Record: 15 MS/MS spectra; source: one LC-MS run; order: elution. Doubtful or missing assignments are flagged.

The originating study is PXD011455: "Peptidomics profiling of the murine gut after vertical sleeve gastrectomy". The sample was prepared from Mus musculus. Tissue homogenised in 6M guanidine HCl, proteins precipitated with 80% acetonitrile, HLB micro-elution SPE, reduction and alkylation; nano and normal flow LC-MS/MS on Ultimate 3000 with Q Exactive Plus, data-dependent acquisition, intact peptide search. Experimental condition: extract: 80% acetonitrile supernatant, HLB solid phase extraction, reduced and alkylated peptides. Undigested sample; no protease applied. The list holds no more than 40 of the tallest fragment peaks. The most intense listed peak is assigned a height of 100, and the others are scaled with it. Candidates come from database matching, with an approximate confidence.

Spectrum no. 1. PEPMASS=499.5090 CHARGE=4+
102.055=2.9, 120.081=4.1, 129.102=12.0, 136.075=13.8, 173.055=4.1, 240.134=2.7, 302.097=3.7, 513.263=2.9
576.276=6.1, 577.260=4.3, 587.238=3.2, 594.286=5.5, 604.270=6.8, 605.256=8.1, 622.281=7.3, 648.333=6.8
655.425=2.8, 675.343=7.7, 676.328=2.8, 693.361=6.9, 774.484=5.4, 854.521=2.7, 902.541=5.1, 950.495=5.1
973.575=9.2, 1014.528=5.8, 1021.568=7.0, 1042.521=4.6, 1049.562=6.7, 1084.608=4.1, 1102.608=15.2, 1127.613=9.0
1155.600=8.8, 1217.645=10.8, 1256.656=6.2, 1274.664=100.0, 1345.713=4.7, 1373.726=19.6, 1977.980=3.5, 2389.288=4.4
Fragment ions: 1274.664 -> y12, 1373.726 -> y13, 1102.608 -> y10, 136.075 -> Y immonium, 1217.645 -> y11, 973.575 -> y9, 605.256 -> b5-17, 622.281 -> b5, 604.270 -> b5-18, 1256.656 -> y12-18, 594.286 -> a5, 774.484 -> y7, 902.541 -> y8, 1084.608 -> y10-18, 120.081 -> b2-18^2, 173.055 -> int(GD), 302.097 -> int(GDE), 102.055 -> y1-18, 240.134 -> b2-17
Peptide candidates:
  QKDSYVGDEAQSKRGILT	very likely
Calculated monoisotopic mass: 1994.0069 Da
Order taken from the database: Q1-Y5, S12-T18

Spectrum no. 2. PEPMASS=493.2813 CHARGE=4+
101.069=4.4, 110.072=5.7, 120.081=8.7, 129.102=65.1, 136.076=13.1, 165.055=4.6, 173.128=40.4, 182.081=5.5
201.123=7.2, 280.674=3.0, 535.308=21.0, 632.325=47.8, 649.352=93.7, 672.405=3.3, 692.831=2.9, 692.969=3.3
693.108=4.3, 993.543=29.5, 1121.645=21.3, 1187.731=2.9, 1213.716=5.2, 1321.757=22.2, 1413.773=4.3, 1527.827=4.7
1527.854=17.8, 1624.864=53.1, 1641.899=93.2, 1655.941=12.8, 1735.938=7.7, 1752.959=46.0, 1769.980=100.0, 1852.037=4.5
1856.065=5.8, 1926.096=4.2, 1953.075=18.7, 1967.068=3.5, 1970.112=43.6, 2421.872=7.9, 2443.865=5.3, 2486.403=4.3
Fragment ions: 1769.980 -> y15, 649.352 -> y5, 1641.899 -> y14, 1624.864 -> y14-17, 632.325 -> y5-17, 1752.959 -> y15-17, 1970.112 -> p, 173.128 -> a2, 1321.757 -> b12, 120.081 -> F immonium, 201.123 -> b2, 1852.037 -> y16-17, 1413.773 -> y12-17
Peptide candidates:
  TVKPNANRIVLDFRRGN	toss-up

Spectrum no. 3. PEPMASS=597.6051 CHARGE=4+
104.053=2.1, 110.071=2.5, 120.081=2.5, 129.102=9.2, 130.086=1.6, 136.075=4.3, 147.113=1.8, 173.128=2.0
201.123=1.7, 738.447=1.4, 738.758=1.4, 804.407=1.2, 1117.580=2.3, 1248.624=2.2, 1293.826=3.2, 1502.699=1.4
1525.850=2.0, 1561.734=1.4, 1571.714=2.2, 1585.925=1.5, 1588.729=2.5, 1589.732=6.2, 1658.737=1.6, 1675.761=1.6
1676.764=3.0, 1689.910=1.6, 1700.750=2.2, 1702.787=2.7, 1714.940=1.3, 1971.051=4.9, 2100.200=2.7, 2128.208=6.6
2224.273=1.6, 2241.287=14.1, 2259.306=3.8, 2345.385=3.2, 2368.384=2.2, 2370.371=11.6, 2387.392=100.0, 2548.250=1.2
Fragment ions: 2387.392 -> p, 2241.287 -> b20, 129.102 -> y1-18, 2128.208 -> b19, 136.075 -> Y immonium, 1293.826 -> b12, 2100.200 -> a19, 147.113 -> y1, 130.086 -> y1-17, 2224.273 -> b20-17, 1585.925 -> b14
Peptide candidates:
  RRGGVKRISGLIYEETRGVLK	very likely
Calculated monoisotopic mass: 2386.3921 Da
Order taken from the database: R1-I12, Y13-E14, E15-V19

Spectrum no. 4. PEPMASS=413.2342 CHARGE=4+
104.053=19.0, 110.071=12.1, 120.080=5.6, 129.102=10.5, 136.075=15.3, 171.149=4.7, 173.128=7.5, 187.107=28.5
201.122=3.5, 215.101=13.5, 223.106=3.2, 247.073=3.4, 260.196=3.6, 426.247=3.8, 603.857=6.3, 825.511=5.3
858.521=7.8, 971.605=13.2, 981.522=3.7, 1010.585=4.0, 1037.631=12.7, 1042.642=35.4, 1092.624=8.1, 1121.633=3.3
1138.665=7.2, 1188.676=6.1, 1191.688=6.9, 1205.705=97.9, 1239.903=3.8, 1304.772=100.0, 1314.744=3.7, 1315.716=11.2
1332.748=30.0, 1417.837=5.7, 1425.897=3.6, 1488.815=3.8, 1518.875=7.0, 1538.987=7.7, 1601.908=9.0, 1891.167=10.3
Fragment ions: 1304.772 -> y11, 1205.705 -> y10, 1042.642 -> y9, 187.107 -> int(DV-28), 104.053 -> M immonium, 136.075 -> Y immonium, 215.101 -> int(DV), 971.605 -> y8, 858.521 -> y7, 1518.875 -> y13, 1188.676 -> y10-17, 247.073 -> b2
Peptide candidates:
  MDVVYALKRQGRTL	near certain
Calculated monoisotopic mass: 1648.9083 Da
Order taken from the database: K8-L14

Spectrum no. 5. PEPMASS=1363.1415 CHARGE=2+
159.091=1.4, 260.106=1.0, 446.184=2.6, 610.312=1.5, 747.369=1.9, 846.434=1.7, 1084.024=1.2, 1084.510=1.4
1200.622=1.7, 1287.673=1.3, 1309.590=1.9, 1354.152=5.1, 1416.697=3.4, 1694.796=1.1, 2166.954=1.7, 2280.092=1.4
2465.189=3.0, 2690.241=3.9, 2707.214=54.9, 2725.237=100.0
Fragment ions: 1354.152 -> p-18^2, 1416.697 -> y12, 446.184 -> b3, 747.369 -> y5, 1309.590 -> b10, 846.434 -> y6, 1200.622 -> y10, 610.312 -> y4, 159.091 -> W immonium, 2280.092 -> y19, 1287.673 -> y11, 1084.024 -> y18^2, 1694.796 -> y14, 260.106 -> b2
Peptide candidates:
  QMWISKQEYDESGPSIVHRKC[+57.0215]F	very likely
Calculated monoisotopic mass: 2724.2788 Da
Order taken from the database: Q1-M2, S5-E8, Y9-D10, G13-I16, R19-F22

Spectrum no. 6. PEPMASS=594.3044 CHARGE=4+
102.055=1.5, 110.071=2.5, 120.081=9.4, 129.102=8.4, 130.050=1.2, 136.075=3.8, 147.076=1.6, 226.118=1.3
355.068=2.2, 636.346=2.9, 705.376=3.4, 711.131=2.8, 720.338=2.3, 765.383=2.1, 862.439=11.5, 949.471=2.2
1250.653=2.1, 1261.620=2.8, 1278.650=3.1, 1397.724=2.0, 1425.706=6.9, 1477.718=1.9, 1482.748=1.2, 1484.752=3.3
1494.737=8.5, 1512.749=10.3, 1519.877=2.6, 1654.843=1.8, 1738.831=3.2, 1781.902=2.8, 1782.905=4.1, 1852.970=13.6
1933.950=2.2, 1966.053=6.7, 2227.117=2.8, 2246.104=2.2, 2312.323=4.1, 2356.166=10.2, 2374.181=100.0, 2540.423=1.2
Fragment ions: 2374.181 -> p, 862.439 -> y7, 1512.749 -> b12, 120.081 -> F immonium, 1494.737 -> b12-18, 1425.706 -> b11, 136.075 -> Y immonium, 1484.752 -> a12, 1738.831 -> b14, 1278.650 -> b10, 636.346 -> y5, 2227.117 -> y18-18, 1261.620 -> b10-17, 720.338 -> b5, 949.471 -> y8, 1933.950 -> b16-18, 765.383 -> y6, 1250.653 -> a10, 1397.724 -> a11, 1654.843 -> y14, 147.076 -> y1, 102.055 -> a1, 130.050 -> b1
Peptide candidates:
  [+42.0106]-SRRYDSRTTIFSPEGRLYQ	very likely
Calculated monoisotopic mass: 2373.1826 Da
Order taken from the database: R2-D5, S6-I10, G15-Y18

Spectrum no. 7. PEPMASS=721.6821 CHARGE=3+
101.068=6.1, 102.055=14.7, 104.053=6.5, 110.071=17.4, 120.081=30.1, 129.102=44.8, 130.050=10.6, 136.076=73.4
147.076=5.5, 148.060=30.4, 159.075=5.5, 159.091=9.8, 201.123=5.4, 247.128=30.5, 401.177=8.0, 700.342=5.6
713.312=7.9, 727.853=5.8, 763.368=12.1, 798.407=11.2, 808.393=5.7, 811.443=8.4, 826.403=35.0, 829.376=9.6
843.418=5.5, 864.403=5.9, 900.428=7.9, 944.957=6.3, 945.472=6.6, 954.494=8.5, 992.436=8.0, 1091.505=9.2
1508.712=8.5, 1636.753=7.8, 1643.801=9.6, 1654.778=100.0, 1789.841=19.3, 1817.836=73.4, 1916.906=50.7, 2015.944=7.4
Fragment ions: 1654.778 -> b15, 136.076 -> Y immonium, 1817.836 -> b16, 1916.906 -> b17, 826.403 -> b7, 247.128 -> y2, 148.060 -> y1, 1789.841 -> a16, 102.055 -> a1, 763.368 -> b14^2, 798.407 -> a7, 130.050 -> y1-18, 159.091 -> W immonium, 1508.712 -> b14-17, 954.494 -> b8, 401.177 -> b3, 713.312 -> b6, 1636.753 -> b15-18, 727.853 -> b13^2, 808.393 -> b7-18
Peptide candidates:
  ERDPTNIKWGEAGAEYVVE	near certain
Calculated monoisotopic mass: 2162.0280 Da
Order taken from the database: E1-D3, P4-N6, W9-G13

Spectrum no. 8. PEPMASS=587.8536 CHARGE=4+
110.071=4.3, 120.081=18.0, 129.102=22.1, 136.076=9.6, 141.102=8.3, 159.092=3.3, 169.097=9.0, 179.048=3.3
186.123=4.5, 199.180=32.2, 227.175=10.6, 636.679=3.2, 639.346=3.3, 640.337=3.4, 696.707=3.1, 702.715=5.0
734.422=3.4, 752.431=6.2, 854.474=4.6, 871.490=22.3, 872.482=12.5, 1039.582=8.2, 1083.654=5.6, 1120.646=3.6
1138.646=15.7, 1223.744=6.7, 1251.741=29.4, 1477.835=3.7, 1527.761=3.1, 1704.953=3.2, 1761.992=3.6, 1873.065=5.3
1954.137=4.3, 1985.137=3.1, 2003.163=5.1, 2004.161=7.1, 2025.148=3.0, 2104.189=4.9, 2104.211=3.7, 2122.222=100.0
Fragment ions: 2122.222 -> y22, 199.180 -> a2, 1251.741 -> y12-17, 871.490 -> y8, 227.175 -> b2, 169.097 -> int(PA), 141.102 -> int(PA-28), 1083.654 -> y10, 854.474 -> y8-17, 186.123 -> int(GK), 1954.137 -> y20, 2104.211 -> y22-18, 1120.646 -> b13-17, 639.346 -> int(PELNGK), 2025.148 -> y21
Peptide candidates:
  IIPASTGAAKAVGKVIPELNGKLT	toss-up

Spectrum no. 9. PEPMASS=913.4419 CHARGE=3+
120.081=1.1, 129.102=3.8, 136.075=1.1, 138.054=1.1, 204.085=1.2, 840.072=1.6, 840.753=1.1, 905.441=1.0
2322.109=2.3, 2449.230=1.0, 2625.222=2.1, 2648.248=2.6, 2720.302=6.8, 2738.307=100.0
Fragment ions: 2738.307 -> p, 2322.109 -> y20, 136.075 -> Y immonium
Peptide candidates:
  [+42.0106]-MDKNELVQKAKLAEQAERYDDMA	toss-up

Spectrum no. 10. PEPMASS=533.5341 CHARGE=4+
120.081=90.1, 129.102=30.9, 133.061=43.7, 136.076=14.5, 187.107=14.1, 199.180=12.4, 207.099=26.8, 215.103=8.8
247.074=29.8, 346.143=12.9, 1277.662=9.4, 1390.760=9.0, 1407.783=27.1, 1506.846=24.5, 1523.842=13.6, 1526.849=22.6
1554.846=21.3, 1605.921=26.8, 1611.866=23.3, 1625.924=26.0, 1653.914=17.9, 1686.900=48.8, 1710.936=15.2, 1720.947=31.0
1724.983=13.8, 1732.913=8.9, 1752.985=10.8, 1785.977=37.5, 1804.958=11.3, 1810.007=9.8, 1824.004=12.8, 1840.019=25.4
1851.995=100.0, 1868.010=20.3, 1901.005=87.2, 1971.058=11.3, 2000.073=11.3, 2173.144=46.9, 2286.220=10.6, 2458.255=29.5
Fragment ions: 1851.995 -> b16, 120.081 -> F immonium, 1686.900 -> y15, 133.061 -> y2, 1785.977 -> y16, 247.074 -> b2, 1868.010 -> y17-17, 136.076 -> Y immonium, 187.107 -> int(DV-28), 1523.842 -> y14, 346.143 -> b3, 1824.004 -> a16, 2000.073 -> y18, 215.103 -> int(DV)
Peptide candidates:
  MDVVYALKRQGRTLYGFGG	very likely
Calculated monoisotopic mass: 2130.1044 Da
Order taken from the database: A6-G16

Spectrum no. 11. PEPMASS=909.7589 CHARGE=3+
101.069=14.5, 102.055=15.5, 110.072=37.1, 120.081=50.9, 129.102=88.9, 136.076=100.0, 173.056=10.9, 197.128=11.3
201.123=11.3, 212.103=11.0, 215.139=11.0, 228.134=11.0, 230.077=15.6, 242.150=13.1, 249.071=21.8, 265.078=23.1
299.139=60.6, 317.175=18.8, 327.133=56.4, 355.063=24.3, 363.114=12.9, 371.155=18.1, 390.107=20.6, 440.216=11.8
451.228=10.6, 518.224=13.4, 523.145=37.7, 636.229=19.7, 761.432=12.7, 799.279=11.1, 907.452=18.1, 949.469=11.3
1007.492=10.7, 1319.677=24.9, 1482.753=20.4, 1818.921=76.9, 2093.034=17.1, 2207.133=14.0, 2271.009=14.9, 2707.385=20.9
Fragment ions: 136.076 -> Y immonium, 299.139 -> a2, 327.133 -> b2, 523.145 -> y5, 249.071 -> y2, 390.107 -> int(C[+57.0215]GGD), 636.229 -> y6, 230.077 -> int(GGD), 2271.009 -> y20-17, 101.069 -> Q immonium, 363.114 -> y4, 440.216 -> b3
Peptide candidates:
  YYIQQDTKGDYQKALLYLC[+57.0215]GGDD	very likely
Calculated monoisotopic mass: 2726.2534 Da
Order taken from the database: Q4-Y17

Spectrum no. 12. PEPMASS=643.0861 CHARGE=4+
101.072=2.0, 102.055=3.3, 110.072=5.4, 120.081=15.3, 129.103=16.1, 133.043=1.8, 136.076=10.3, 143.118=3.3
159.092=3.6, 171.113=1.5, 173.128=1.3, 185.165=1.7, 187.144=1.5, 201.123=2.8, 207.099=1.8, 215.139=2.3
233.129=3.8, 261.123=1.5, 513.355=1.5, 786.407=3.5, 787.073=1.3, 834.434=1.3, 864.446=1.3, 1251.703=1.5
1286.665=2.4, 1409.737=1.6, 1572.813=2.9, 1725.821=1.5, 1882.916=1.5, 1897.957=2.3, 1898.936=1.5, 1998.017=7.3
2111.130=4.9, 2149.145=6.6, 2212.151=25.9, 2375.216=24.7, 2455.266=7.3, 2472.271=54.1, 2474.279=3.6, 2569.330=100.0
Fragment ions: 2569.330 -> p, 2472.271 -> y20, 2212.151 -> y18, 2375.216 -> y19, 120.081 -> F immonium, 136.076 -> Y immonium, 1998.017 -> y16, 2455.266 -> y20-17, 233.129 -> int(PY-28), 786.407 -> y13-17^2, 102.055 -> E immonium, 215.139 -> int(TI), 133.043 -> C(cam) immonium, 261.123 -> int(PY), 187.144 -> int(TI-28), 1898.936 -> y15, 834.434 -> b7
Peptide candidates:
  PPYTIVYFPVRGRC[+57.0215]EAMRMLL	very likely
Calculated monoisotopic mass: 2568.3167 Da
Order taken from the database: T4-I5, F8-L21

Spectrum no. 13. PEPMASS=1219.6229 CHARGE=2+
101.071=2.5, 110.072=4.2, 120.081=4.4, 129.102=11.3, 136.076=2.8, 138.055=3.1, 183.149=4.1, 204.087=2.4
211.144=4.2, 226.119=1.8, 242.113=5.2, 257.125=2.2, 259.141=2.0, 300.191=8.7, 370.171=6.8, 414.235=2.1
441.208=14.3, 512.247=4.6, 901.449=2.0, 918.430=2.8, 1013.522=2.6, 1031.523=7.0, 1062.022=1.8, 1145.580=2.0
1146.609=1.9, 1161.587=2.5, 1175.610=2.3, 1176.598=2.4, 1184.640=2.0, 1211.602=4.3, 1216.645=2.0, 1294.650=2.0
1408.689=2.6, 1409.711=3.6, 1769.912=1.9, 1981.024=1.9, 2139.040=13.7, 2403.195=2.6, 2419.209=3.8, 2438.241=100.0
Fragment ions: 2438.241 -> p, 441.208 -> b4, 2139.040 -> b18, 300.191 -> y3, 1031.523 -> b9, 370.171 -> b3, 242.113 -> b2, 512.247 -> b5, 120.081 -> F immonium, 918.430 -> b8, 136.076 -> Y immonium, 1408.689 -> b12, 101.071 -> Q immonium, 414.235 -> y4, 1145.580 -> y10, 1981.024 -> y17-17
Peptide candidates:
  [+42.0106]-AQQAADKYLYVDKNFINNPLA	near certain
Calculated monoisotopic mass: 2437.2278 Da
Order taken from the database: A1-Q2, D6-Y8, Y10-V11, K13-N17, P19-A21

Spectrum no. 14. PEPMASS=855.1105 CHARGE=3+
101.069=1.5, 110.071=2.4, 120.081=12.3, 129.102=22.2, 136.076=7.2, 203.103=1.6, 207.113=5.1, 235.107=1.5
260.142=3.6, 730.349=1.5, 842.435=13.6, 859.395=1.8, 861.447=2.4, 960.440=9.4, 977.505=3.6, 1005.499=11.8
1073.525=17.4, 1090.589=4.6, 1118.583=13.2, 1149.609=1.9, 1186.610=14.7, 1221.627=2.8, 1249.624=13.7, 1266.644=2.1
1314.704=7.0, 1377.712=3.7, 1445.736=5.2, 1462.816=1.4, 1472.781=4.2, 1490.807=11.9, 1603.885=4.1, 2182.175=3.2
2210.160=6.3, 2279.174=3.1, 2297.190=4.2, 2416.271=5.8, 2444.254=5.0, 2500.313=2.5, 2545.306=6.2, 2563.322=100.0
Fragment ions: 2563.322 -> p, 1073.525 -> y9, 1186.610 -> y10, 1249.624 -> b11, 842.435 -> b8, 1118.583 -> b10, 120.081 -> F immonium, 1490.807 -> b13, 1005.499 -> b9, 960.440 -> y8, 136.076 -> Y immonium, 1314.704 -> y11, 2210.160 -> b19, 2416.271 -> a21, 1445.736 -> y12, 207.113 -> int(SF-28), 2444.254 -> b21, 1090.589 -> a10, 2297.190 -> b20, 1472.781 -> b13-18, 1603.885 -> b14, 1377.712 -> b12, 977.505 -> a9, 260.142 -> int(MK), 2182.175 -> a19, 2279.174 -> b20-18, 1221.627 -> a11, 861.447 -> y14^2, 859.395 -> y7, 730.349 -> y6, 235.107 -> int(SF), 1462.816 -> a13
Peptide candidates:
  LAGRDLTDYLMKILTERGYSFT	near certain
Calculated monoisotopic mass: 2562.3152 Da
Order taken from the database: L1-D8, R17-Y19

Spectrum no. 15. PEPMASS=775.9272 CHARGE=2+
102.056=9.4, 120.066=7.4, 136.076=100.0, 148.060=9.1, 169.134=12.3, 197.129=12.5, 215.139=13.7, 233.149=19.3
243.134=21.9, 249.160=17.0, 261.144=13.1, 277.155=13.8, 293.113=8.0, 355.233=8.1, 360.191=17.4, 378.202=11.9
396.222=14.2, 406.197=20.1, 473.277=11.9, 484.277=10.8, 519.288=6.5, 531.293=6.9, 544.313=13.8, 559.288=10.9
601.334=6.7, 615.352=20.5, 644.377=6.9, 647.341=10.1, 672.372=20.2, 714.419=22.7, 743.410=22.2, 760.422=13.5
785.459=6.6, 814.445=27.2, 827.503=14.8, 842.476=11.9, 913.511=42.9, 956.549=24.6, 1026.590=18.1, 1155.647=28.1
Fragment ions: 136.076 -> Y immonium, 913.511 -> b10, 1155.647 -> b12, 814.445 -> b9, 743.410 -> b8, 243.134 -> int(LE), 615.352 -> int(PVYLAA), 672.372 -> b7, 406.197 -> int(LEY), 233.149 -> y2, 1026.590 -> b11, 360.191 -> int(PVY), 249.160 -> int(YL-28), 396.222 -> b5, 277.155 -> int(YL), 544.313 -> int(PVYLA), 215.139 -> y2-18, 197.129 -> int(PV), 169.134 -> int(PV-28), 473.277 -> int(PVYL), 378.202 -> y3-18, 559.288 -> b6, 102.056 -> y1-18, 355.233 -> int(LAAV), 293.113 -> int(EY), 120.066 -> y1, 644.377 -> a7, 531.293 -> a6
Peptide candidates:
  AGAPVYLAAVLEYLT	near certain
Calculated monoisotopic mass: 1549.8392 Da
Order taken from the database: A1-V5